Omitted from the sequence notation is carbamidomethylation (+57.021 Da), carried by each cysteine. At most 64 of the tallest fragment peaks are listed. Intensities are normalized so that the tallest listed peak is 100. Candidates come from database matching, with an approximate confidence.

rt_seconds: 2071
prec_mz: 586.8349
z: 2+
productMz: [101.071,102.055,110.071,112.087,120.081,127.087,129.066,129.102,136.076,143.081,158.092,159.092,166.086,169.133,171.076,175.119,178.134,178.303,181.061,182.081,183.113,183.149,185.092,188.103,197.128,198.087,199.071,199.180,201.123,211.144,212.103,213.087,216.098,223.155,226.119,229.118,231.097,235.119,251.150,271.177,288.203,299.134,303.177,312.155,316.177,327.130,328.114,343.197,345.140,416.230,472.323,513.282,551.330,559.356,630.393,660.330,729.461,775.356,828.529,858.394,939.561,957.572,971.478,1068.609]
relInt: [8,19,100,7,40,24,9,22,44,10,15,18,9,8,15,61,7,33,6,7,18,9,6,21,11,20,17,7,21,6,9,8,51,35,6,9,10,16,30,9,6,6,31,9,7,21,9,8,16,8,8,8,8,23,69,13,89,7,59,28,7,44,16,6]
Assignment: NTEVVASALLR
Confidence: 99%
PTMs: none; Elemental formula: C50H89N15O17; Precursor error: -0.7 ppm; Intensity explained: 49%; Observed mass: 1171.655 Da; Order taken from the database: N1-T2, A8-L9
Annotation:
immonium E 102.06
immonium R-NH3 112.09
y1-NH3 158.09
y1 175.12
a2 188.10
b2-H2O 198.09
b2-NH3 199.07
EV-CO internal 201.12
TE-H2O internal 213.09
b2 216.10
EV internal 229.12
TE internal 231.10
y2-NH3 271.18
y2 288.20
b3-H2O 327.13
b3-NH3 328.11
ASAL internal 343.20
b3 345.14
y4 472.32
y5 559.36
y6 630.39
y7 729.46
y8 828.53
y9-H2O 939.56
y9 957.57

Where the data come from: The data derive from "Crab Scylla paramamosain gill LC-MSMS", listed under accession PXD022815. Source species: Scylla paramamosain. Enzyme used for proteolysis: trypsin. Mass spectrometer Orbitrap Fusion Lumos, fragmentation HCD.